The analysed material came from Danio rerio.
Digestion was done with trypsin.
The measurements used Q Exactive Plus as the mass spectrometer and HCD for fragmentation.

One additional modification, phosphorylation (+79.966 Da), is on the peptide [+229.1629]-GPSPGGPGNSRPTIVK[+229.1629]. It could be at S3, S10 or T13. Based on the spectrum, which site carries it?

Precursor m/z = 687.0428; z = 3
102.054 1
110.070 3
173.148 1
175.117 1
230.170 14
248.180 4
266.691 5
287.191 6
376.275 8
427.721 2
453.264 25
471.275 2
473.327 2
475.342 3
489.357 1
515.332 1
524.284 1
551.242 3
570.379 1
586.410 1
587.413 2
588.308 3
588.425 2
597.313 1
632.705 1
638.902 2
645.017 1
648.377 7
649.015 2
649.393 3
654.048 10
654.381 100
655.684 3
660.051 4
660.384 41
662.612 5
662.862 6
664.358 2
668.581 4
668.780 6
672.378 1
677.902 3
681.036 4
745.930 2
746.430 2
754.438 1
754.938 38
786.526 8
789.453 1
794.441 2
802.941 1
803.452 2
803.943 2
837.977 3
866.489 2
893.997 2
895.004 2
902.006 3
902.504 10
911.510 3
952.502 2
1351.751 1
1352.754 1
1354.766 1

The site of modification is S3; the peptide is [+229.1629]-GPS[+79.9663]PGGPGNSRPTIVK[+229.1629]. S3 fits y10++ at 649.393, y11++ at 677.902 and y13++ at 754.938; the alternative, S10, fails to. With the modification on S3 there is a fit to y10++ at 649.393, y13++ at 754.938 and y5+ at 786.526; with it on T13 there is not.

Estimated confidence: confident
Assignments:
y1+ 376.275
y2+ 475.342
y3+ 588.425
y5+ 786.526
y7++ 515.332
y10++ 649.393
y11++ 677.902
y13++ 754.938
b1+ 287.191
b3+ 551.242
y13-H2O++ 745.930
y13-NH3++ 746.430
y14-H3PO4++ 789.453
y15-H3PO4++ 837.977
b3-H3PO4+ 453.264
b6-H3PO4+ 664.358
b11-H3PO4++ 588.308
p-H3PO4+++ 654.381
p-H2O+++ 681.036
whole tag 230.170